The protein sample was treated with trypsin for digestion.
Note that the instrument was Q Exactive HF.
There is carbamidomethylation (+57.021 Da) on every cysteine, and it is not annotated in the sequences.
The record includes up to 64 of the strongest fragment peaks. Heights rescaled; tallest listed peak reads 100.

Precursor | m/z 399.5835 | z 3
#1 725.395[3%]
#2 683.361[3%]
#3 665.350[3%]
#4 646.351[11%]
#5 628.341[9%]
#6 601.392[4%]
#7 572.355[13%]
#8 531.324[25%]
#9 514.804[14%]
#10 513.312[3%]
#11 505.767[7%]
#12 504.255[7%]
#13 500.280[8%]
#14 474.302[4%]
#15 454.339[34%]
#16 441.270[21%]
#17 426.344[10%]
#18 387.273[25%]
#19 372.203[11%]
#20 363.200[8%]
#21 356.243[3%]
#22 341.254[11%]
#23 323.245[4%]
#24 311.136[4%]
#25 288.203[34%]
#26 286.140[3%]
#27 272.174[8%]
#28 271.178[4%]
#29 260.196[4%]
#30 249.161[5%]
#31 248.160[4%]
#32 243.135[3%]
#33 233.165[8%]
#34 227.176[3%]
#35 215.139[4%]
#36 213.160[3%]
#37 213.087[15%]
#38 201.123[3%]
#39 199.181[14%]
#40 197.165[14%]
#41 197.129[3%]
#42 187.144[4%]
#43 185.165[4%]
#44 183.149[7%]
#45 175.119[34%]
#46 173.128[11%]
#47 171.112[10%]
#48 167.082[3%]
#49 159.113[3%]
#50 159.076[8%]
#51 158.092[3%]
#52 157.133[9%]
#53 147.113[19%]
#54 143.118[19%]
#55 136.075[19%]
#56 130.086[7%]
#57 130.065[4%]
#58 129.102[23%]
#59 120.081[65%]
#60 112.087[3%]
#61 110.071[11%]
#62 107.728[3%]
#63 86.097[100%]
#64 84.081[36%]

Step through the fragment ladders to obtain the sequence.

Precursor m/z = 399.5835, charge = 3+, neutral mass = 1195.729 Da.

Reading from the C-terminal end, the y series starts at water plus a proton (19.018):
y1 175.119: +156.101 = R
y2 288.203: +113.084 = L/I
y3 387.273: +99.070 = V
y4 474.302: +87.029 = S
y5 531.324: +57.022 = G
y6 646.351: +115.027 = D
From the final y ion to the full peptide (MH+): 550.38 = a gap, not read here

The b series is read from the N-terminus and starts from a proton (1.007):
b 341.254: +340.247 = a gap, not read here
b 454.339: +113.085 = L/I

Given the precursor mass, the b ion at 454.339 and the y ion at 646.351 break bonds that are 97.05 apart: P

These singly charged ions give only part of the sequence: [340.247 Da]LPDGSVLR. I and L are not distinguished.

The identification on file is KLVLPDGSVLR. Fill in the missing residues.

340.247 = KLV (calculated 340.247)
Its calculated mass is 1195.729 Da, and the precursor gives 1195.729.

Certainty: very high
Peak identities: y1+ at 175.119, y2+ at 288.203, y3+ at 387.273, y4+ at 474.302, y5+ at 531.324, y6+ at 646.351, y7++ at 372.203, b3+ at 341.254, b4+ at 454.339, y1-NH3+ at 158.092, y2-NH3+ at 271.178, y5-H2O+ at 513.312, y6-H2O+ at 628.341, y7-H2O+ at 725.395, y7-H2O++ at 363.200, b3-H2O+ at 323.245, a4+ at 426.344, int. LV-CO at 185.165, int. PD at 213.087, int. LV at 213.160, imm K-NH3 at 84.081, imm L/I at 86.097, imm R-NH3 at 112.087